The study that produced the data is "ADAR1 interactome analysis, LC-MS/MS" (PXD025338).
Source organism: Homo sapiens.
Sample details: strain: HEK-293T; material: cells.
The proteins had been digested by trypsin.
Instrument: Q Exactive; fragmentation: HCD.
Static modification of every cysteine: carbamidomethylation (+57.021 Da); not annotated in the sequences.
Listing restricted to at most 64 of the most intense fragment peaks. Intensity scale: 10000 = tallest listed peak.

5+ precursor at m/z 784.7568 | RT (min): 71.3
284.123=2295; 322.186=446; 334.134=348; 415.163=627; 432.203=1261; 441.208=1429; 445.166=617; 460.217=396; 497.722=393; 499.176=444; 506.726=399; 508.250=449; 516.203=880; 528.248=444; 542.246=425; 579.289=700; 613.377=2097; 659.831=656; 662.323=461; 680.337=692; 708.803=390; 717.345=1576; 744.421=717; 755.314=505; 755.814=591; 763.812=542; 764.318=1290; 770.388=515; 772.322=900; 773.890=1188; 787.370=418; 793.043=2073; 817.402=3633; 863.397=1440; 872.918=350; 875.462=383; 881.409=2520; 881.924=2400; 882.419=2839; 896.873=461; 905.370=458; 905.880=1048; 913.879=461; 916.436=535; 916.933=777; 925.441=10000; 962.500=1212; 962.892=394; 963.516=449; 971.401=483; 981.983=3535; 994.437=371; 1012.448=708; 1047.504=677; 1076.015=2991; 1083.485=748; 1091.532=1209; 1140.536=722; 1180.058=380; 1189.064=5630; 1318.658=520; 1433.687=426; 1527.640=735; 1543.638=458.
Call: ALHGEATNSM[+15.9949]ASDNQPEGMISESLDNLESMMPNKVR - toss-up, 40%; ALHGEATNSMASDNQP[+15.9949]EGMISESLDNLESMMPNKVR - toss-up, 40%; ALHGEATNSMASDNQPEGM[+15.9949]ISESLDNLESMMPNKVR - long shot, 20%
From protein: Double-stranded RNA-specific adenosine deaminase (ADAR, P55265)
Species: Homo sapiens
Annotated peaks, assuming the first: 284.123 (PEG internal), 322.186 (b3), 415.163 (PEGM internal), 432.203 (b9-H2O++), 441.208 (b9++), 445.166 (SDNQ internal), 508.250 (b5), 528.248 (PEGMI internal), 579.289 (b6), 613.377 (y5), 659.831 (y11++), 662.323 (b7-H2O), 680.337 (b7), 717.345 (y12++), 744.421 (y6), 763.812 (b15-NH3++), 772.322 (b15++), 773.890 (y13++), 793.043 (y21+++), 817.402 (y14++), 863.397 (b9-H2O), 872.918 (y15-H2O++), 875.462 (y7), 881.409 (b9), 881.924 (y15++), 882.419 (y15++ iso1), 905.370 (b18-NH3++), 913.879 (b18++), 916.436 (y16-H2O++), 916.933 (y16-NH3++), 925.441 (y16++), 962.500 (y8), 981.983 (y17++), 1047.504 (y18++), 1076.015 (y19++), 1091.532 (y9), 1140.536 (y20++), 1180.058 (y21-H2O++), 1189.064 (y21++), 1318.658 (y11), 1433.687 (y12), 1543.638 (b15)